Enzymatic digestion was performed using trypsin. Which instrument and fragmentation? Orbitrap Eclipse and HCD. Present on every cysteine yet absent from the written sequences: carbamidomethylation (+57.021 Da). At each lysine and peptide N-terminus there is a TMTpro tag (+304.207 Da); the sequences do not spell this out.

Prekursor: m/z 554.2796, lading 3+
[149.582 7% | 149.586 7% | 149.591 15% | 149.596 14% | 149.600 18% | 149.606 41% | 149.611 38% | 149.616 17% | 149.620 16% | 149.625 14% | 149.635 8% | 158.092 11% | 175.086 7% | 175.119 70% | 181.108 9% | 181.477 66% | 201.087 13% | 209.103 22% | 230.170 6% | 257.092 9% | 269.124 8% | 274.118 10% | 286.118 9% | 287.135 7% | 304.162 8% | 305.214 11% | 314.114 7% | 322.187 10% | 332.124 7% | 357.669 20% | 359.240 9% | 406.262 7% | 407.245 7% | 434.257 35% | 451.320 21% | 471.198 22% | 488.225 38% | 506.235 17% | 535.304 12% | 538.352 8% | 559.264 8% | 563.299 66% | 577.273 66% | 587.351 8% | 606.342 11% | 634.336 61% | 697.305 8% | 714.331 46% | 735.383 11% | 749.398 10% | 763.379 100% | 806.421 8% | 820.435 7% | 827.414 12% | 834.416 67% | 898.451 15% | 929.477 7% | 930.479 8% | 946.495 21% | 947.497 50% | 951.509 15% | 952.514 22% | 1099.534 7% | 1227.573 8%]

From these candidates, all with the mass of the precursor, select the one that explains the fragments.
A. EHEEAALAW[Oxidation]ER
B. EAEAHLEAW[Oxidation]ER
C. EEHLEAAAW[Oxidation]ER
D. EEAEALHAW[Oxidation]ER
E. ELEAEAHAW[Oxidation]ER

Answer: D
Count of matched b and y ions: 6 for A, 7 for B, 7 for C, 15 for D and 9 for E.

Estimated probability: 0.90
Fragment annotation: b(4) (763.38), y(1) (175.12), b(5) (834.42), b(2) (563.30), y(4) (577.27), b(3) (634.34), b(6) (947.50), y(5) (714.33), y(3)-H2O (488.23), b(1) (434.26), HA internal (209.10), y(5)^2 (357.67), y(3) (506.24), y(7) (898.45), EA internal (201.09), a(2) (535.30), y(6) (827.41), a(3) (606.34), cleaved tag (305.21), a(4) (735.38), y(1)-NH3 (158.09), ALH internal (322.19), AW[Oxidation] internal (274.12), HA-CO internal (181.11), y(5)-NH3 (697.31), y(2) (304.16), y(10) (1227.57), y(4)-H2O (559.26), a(5) (806.42), W[Oxidation]E-H2O internal (314.11), y(2)-NH3 (287.14), a(1) (406.26), W[Oxidation]E internal (332.12)